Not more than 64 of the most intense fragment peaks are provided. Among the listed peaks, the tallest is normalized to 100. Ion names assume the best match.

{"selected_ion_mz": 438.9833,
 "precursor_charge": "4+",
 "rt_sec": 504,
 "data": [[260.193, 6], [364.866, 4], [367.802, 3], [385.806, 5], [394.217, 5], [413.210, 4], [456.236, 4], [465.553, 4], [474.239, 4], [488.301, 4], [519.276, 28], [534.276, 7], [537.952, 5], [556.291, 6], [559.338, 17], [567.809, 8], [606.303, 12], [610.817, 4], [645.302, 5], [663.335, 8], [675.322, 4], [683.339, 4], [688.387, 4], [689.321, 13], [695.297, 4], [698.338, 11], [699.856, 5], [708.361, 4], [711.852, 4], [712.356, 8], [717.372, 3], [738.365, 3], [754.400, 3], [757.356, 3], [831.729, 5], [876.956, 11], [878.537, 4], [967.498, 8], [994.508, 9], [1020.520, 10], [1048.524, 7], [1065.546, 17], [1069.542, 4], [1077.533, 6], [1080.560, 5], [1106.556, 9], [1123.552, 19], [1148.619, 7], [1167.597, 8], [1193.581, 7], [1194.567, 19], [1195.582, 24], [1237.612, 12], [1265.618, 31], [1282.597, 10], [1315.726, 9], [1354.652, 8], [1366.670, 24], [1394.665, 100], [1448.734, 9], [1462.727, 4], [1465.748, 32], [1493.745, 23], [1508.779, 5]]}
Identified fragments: y2 +LK (260.193), y4 +EV (488.301), y5 +A (559.338), y6 +E (688.387), y7^2+ +H (413.210), b9 (1065.546), b10 +E (1194.567), b11 +A (1265.618), b12 +E (1394.665), b12^3+ (465.553), b13 +V (1493.745), b8-NH3^2+ (456.236), b9-NH3 (1048.524), b12-NH3^2+ (689.321), b13-H2O^2+ (738.365), a11 (1237.612), a12 (1366.670), a13 (1465.748), parent^2+ (876.956), b10 13C (1195.582)
Peptide matches:
1. AAEERRKSHEAEVLK 90%
Mods: none; Calculated monoisotopic mass: 1751.9278 Da; Precursor mass error: -13.5 ppm; Explained intensity: 54%; Bond coverage: 6 of 14; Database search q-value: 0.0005; Measured neutral mass: 1751.904 Da

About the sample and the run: Species: Rattus norvegicus. Fast-scan cyclic voltammetry at carbon microelectrodes was used to co-detect dopamine and met-enkephalin release in rat striatal slices under electrical stimulation of varying parameters. Peptides released from slices were captured on C18 microbeads and analysed by mass spectrometry to validate the enkephalin signals. Measurement was carried out with no protease digestion. Instrument of acquisition: timsTOF Pro 2.